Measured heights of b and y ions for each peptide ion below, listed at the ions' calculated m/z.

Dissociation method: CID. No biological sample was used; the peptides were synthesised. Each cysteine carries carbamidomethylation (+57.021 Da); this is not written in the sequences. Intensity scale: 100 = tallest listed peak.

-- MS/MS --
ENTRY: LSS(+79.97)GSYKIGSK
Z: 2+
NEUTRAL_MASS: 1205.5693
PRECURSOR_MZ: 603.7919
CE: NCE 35
# peak_mz, I, assignment
201.123, 9, b_2
234.145, 7, y_2
291.166, 22, y_3
368.122, 15, b_3
391.724, 4, y_7 2+
402.170, 3, b_7 2+
404.250, 38, y_4
420.235, 15, y_8 2+
425.143, 5, b_4
487.223, 8, b_9 2+
503.734, 100, y_9 2+
512.175, 49, b_5
530.739, 30, b_10 2+
532.345, 28, y_5
547.250, 41, y_10 2+
675.239, 4, b_6
695.409, 23, y_6
782.441, 6, y_7
803.333, 21, b_7
839.462, 84, y_8
916.418, 18, b_8
973.439, 6, b_9
1006.461, 7, y_9
1060.471, 13, b_10
1093.493, 2, y_10

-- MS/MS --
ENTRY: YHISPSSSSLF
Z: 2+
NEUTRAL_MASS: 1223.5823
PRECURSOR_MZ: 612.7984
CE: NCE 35
# peak_mz, I, assignment
279.170, 12, y_2
301.130, 5, b_2
366.202, 5, y_3
414.214, 14, b_3
430.201, 5, b_8 2+
453.234, 5, y_4
473.717, 14, b_9 2+
501.246, 33, b_4
530.259, 100, b_10 2+
540.266, 5, y_5
598.298, 2, b_5
685.330, 5, b_6
724.351, 23, y_7
772.362, 7, b_7
811.383, 9, y_8
859.394, 7, b_8
946.427, 40, b_9
1059.510, 49, b_10

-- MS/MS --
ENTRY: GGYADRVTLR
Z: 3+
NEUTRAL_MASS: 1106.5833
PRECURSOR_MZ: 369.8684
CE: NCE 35
# peak_mz, I, assignment
115.050, 5, b_2
175.119, 3, y_1
278.114, 11, b_3
288.203, 3, y_2
310.643, 2, b_6 2+
322.714, 5, y_5 2+
349.151, 8, b_4
360.177, 15, b_7 2+
380.227, 36, y_6 2+
389.251, 9, y_3
410.701, 3, b_8 2+
415.746, 100, y_7 2+
464.178, 2, b_5
467.243, 1, b_9 2+
488.319, 14, y_4
497.277, 78, y_8 2+
525.788, 5, y_9 2+

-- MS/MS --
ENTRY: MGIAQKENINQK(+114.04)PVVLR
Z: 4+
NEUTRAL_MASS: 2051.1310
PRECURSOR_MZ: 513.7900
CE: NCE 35
# peak_mz, I, assignment
189.069, 3, b_2
288.203, 2, y_2
292.200, 9, y_5 2+
302.153, 4, b_3
356.549, 1, y_8 3+
373.190, 1, b_4
387.271, 7, y_3
413.269, 3, y_6 2+
436.718, 1, b_8 2+
475.272, 1, y_11 3+
477.298, 2, y_7 2+
486.340, 5, y_4
490.589, 37, b_12 3+
493.260, 2, b_9 2+
522.940, 1, b_13 3+
534.320, 4, y_8 2+
550.282, 2, b_10 2+
555.963, 5, b_14 3+
560.657, 4, y_13 3+
583.393, 48, y_5
584.336, 69, y_14 3+
588.986, 3, b_15 3+
590.862, 2, y_9 2+
614.311, 5, b_11 2+
629.344, 1, b_6
641.037, 100, y_16 3+
647.883, 3, y_10 2+
712.404, 2, y_11 2+
735.380, 5, b_12 2+
776.452, 2, y_12 2+
825.531, 1, y_6
876.000, 1, y_14 2+

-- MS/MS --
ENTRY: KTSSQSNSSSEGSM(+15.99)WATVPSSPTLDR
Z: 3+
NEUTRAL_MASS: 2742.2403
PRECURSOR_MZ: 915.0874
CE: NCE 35
# peak_mz, I, assignment
436.727, 2, y_8 2+
601.330, 4, y_5
688.362, 2, y_6
733.348, 2, b_7
775.394, 2, y_7
800.831, 2, b_15 2+
820.380, 1, b_8
836.349, 7, b_16 2+
872.447, 100, y_8
886.873, 5, b_17 2+
918.925, 5, y_17 2+
936.407, 16, b_18 2+
971.516, 5, y_9
1062.979, 2, y_20 2+
1072.563, 11, y_10
1123.486, 2, b_11
1143.600, 3, y_11
1171.016, 1, b_23 2+
1267.540, 1, b_13
1871.808, 1, b_18

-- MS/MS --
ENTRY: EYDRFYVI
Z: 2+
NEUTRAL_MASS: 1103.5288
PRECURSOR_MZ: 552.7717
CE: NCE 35
# peak_mz, I, assignment
231.170, 19, y_2
293.113, 2, b_2
394.234, 4, y_3
408.140, 1, b_3
437.690, 4, b_6 2+
487.224, 100, b_7 2+
488.250, 25, y_7 2+
541.302, 3, y_4
564.241, 1, b_4
697.403, 2, y_5
711.310, 3, b_5
812.430, 4, y_6
874.373, 23, b_6
973.441, 46, b_7
975.493, 1, y_7

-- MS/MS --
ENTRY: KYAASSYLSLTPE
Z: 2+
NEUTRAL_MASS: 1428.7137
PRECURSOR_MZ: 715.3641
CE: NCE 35
# peak_mz, I, assignment
245.113, 38, y_2
346.161, 11, y_3
434.240, 1, b_4
521.272, 2, b_5
546.277, 3, y_5
593.311, 5, b_11 2+
608.304, 2, b_6
641.838, 5, b_12 2+
659.361, 3, y_6
771.367, 4, b_7
822.424, 2, y_7
884.451, 9, b_8
909.456, 2, y_8
971.483, 4, b_9
996.488, 1, y_9
1084.567, 21, b_10
1185.615, 100, b_11

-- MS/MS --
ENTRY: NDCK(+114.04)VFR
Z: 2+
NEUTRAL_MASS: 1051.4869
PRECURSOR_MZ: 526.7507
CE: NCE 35
# peak_mz, I, assignment
175.119, 23, y_1
230.077, 8, b_2
316.626, 4, b_4 2+
322.187, 52, y_2
332.200, 3, y_4 2+
366.161, 4, b_5 2+
390.108, 27, b_3
412.216, 50, y_5 2+
421.256, 49, y_3
439.695, 9, b_6 2+
469.729, 100, y_6 2+
632.246, 13, b_4
663.394, 27, y_4
731.314, 23, b_5
823.424, 22, y_5
878.383, 22, b_6
938.451, 3, y_6

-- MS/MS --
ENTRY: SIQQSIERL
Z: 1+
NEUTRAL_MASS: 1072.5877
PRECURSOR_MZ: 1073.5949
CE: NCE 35
# peak_mz, I, assignment
329.182, 6, b_3
417.246, 5, y_3
457.241, 7, b_4
530.330, 7, y_4
544.273, 14, b_5
617.362, 15, y_5
657.357, 5, b_6
745.420, 12, y_6
786.399, 5, b_7
873.479, 8, y_7
942.500, 100, b_8
986.563, 3, y_8

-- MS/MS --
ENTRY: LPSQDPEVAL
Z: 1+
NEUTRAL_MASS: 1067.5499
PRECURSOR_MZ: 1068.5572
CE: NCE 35
# peak_mz, I, assignment
426.235, 4, b_4
528.303, 26, y_5
541.262, 55, b_5
638.314, 3, b_6
643.330, 2, y_6
767.357, 20, b_7
771.388, 3, y_7
858.420, 3, y_8
866.425, 100, b_8
937.463, 75, b_9
955.473, 16, y_9

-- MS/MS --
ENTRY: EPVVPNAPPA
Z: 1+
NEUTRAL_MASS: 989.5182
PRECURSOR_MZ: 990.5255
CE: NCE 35
# peak_mz, I, assignment
284.160, 22, y_3
355.198, 10, y_4
425.239, 3, b_4
566.293, 100, y_6
636.335, 8, b_6
665.362, 10, y_7
707.372, 74, b_7
764.430, 5, y_8
804.425, 5, b_8
861.483, 4, y_9
901.478, 14, b_9

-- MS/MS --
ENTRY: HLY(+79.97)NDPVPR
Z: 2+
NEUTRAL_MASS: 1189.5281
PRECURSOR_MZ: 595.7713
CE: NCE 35
# peak_mz, I, assignment
175.119, 2, y_1
251.150, 6, b_2
272.172, 8, y_2
460.189, 1, b_7 2+
468.293, 100, y_4
494.180, 4, b_3
508.716, 2, b_8 2+
527.242, 4, y_8 2+
583.320, 4, y_5
608.223, 2, b_4
697.363, 4, y_6
723.250, 80, b_5
820.303, 1, b_6
919.371, 12, b_7
940.392, 10, y_7
1016.424, 4, b_8
1053.476, 4, y_8

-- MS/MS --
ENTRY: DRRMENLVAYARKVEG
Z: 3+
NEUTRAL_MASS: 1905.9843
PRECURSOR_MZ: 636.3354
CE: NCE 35
# peak_mz, I, assignment
214.622, 5, b_3 2+
272.135, 12, b_2
280.142, 2, b_4 2+
330.195, 7, y_6 2+
344.663, 17, b_5 2+
401.685, 19, b_6 2+
411.727, 7, y_7 2+
428.236, 5, b_3
432.245, 7, y_4
447.246, 10, y_8 2+
458.227, 17, b_7 2+
496.780, 7, y_9 2+
507.761, 19, b_8 2+
543.280, 38, b_9 2+
553.322, 12, y_10 2+
559.277, 12, b_4
588.346, 36, y_5
610.343, 24, y_11 2+
624.811, 100, b_10 2+
659.383, 31, y_6
660.330, 21, b_11 2+
674.865, 7, y_12 2+
688.320, 5, b_5
738.380, 14, b_12 2+
740.385, 12, y_13 2+
802.362, 5, b_6
818.435, 14, y_14 2+
822.447, 29, y_7
851.962, 5, b_14 2+
893.484, 55, y_8
896.486, 2, y_15 2+
915.447, 2, b_7
916.483, 2, b_15 2+
992.552, 17, y_9
1105.636, 5, y_10
1219.679, 7, y_11